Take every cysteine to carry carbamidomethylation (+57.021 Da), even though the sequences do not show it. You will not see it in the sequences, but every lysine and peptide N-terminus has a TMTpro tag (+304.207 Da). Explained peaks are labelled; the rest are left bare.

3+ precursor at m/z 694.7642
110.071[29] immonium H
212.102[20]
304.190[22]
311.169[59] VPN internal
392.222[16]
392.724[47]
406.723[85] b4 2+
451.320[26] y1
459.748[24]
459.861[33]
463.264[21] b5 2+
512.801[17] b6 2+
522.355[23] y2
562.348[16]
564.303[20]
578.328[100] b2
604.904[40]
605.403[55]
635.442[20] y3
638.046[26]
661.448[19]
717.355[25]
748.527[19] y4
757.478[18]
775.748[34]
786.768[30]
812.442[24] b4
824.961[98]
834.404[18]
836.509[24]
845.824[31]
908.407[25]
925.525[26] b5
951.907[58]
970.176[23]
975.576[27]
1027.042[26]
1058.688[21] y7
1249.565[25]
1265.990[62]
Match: CLPHIVPNVLLAK (99%)
Formula: C84[13C]14H166N20[15N]4O22S
Calculated mass: 2081.2680 Da
Error: +1.3 ppm
Share of listed intensity explained: 35%
Protein: RAB11-binding protein RELCH (RELCH, Q9P260)
Residues the ladder does not order: C1-L2, P3-H4, P7-V9

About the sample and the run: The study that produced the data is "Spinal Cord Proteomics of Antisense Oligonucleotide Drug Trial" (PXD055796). Sample from Homo sapiens. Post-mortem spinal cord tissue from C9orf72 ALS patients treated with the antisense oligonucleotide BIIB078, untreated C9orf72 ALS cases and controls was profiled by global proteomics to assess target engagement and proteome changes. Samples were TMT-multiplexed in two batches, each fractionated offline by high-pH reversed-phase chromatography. Experimental condition: run type: fraction series; material: spinal cord tissue; extract: high-pH reversed-phase peptide fraction; fraction: 49. The digestion used trypsin. Acquisition: HCD on Orbitrap Astral.